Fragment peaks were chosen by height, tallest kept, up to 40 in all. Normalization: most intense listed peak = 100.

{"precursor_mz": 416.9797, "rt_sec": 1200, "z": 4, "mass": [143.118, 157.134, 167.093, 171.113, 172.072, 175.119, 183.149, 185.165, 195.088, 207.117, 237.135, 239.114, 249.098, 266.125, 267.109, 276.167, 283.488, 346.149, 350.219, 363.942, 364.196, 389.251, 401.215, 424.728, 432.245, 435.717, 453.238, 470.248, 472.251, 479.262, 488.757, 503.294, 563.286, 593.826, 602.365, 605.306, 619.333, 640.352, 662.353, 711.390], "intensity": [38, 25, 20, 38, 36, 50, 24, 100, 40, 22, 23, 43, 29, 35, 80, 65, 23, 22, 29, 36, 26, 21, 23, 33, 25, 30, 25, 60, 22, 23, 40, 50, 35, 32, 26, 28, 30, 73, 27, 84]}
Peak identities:
m/z 185.165: a2
m/z 711.390: y7
m/z 267.109: HE internal
m/z 640.352: y6
m/z 276.167: y2
m/z 470.248: y4
m/z 175.119: y1
m/z 239.114: HT internal
m/z 195.088: GH internal
m/z 488.757: y10++
m/z 143.118: GI-CO internal
m/z 171.113: GI internal
m/z 363.942: y14++++
m/z 266.125: AGH internal
m/z 424.728: y8++
m/z 593.826: y12++
m/z 249.098: HE-H2O internal
m/z 350.219: b3
m/z 364.196: y14++++ iso1
m/z 453.238: y9++
m/z 479.262: b4
m/z 283.488: y8+++
m/z 237.135: VH internal
m/z 207.117: y3++
m/z 167.093: GH-CO internal
Top hit: LVHEPLAGHAGIGHTR [confident, 99%]
PTMs: none
Precursor mass error: -0.6 ppm
Share of listed intensity explained: 72%
Backbone bonds with an ion: 12 of 15
Protein: Glutamine--fructose-6-phosphate aminotransferase [isomerizing] (glmS, A1AZN7)
Neutral mass: 1663.890 Da
Residues whose order the peaks leave open: L1-V2, P5-L6, G11-I12

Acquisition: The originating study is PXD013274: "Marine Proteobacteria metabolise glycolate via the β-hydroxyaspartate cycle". Species sampled: Paracoccus denitrificans PD1222. Conditions of this sample: strain: PD1222; material: cells; time: mid-exponential phase; extract: SDS lysate, tryptic peptides (SP3). Proteolysis: trypsin. Mass spectrometer: Q Exactive.